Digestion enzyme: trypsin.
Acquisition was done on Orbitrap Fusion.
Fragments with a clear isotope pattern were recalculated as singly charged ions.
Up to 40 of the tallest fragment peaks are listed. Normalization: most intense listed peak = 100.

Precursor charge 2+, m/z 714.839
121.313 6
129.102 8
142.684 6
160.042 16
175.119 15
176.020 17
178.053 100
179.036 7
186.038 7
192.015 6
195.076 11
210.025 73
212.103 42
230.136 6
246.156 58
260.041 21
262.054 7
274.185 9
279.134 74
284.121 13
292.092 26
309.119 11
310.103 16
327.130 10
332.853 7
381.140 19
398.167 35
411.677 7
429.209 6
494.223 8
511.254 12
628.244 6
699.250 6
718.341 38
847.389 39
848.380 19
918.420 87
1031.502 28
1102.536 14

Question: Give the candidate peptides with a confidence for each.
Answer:
#1 NPDALAEAQASDAR: 99%

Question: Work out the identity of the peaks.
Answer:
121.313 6 ?
129.102 8 ?
142.684 6 ?
160.042 16 ?
175.119 15 y1
176.020 17 ?
178.053 100 ?
179.036 7 ?
186.038 7 ?
192.015 6 ?
195.076 11 b2-NH3
210.025 73 ?
212.103 42 b2
230.136 6 ?
246.156 58 y2
260.041 21 ?
262.054 7 ?
274.185 9 ?
279.134 74 ?
284.121 13 int PDA
292.092 26 ?
309.119 11 b3-H2O
310.103 16 b3-NH3
327.130 10 b3
332.853 7 ?
381.140 19 b4-NH3
398.167 35 b4
411.677 7 ?
429.209 6 ?
494.223 8 b5-NH3
511.254 12 b5
628.244 6 ?
699.250 6 ?
718.341 38 y7
847.389 39 y8
848.380 19 ?
918.420 87 y9
1031.502 28 y10
1102.536 14 y11

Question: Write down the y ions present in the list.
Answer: y1, y2, y7, y8, y9, y10 and y11.